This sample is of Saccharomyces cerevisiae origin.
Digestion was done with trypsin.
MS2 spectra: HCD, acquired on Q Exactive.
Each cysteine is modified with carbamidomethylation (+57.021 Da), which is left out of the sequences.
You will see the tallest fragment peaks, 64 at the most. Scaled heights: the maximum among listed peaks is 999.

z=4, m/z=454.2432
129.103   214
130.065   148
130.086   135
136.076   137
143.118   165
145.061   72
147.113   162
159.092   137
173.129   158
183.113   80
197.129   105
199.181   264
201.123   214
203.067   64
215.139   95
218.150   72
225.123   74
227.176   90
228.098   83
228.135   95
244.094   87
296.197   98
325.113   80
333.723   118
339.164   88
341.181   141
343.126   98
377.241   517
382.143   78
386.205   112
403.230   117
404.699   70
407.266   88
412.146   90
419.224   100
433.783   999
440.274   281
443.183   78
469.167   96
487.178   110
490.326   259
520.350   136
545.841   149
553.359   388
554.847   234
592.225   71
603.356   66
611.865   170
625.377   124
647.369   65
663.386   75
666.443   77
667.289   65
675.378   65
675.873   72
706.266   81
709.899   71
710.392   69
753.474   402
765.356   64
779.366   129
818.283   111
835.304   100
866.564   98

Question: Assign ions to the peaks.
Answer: y1-H2O (129.103) | y1-NH3 (130.086) | int. SG (145.061) | y1 (147.113) | int. LS-CO (173.129) | int. LS-H2O (183.113) | int. LL-CO (199.181) | int. LS (201.123) | b2 (203.067) | int. LL (227.176) | int. NE (244.094) | y5++ (333.723) | b4-H2O (343.126) | y6++ (377.241) | y7++ (433.783) | y3 (440.274) | b6-H2O (487.178) | y8++ (490.326) | y9-H2O++ (545.841) | y4 (553.359) | y9++ (554.847) | b7 (592.225) | y10-NH3++ (603.356) | y10++ (611.865) | y5 (666.443) | y12-NH3++ (675.378) | b8 (706.266) | y6 (753.474) | b9-NH3 (818.283) | b9 (835.304) | y7 (866.564)

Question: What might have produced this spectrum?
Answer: SN[Deamidated]GTSGSNELLSILHRK, highly likely, 95%

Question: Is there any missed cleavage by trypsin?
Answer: The count is 1, after R16.

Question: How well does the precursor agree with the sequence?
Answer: The theoretical m/z is 454.2405, which gives an error of +5.9 ppm.

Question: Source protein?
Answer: m7GpppN-mRNA hydrolase (DCP2, P53550), residues 954 to 970.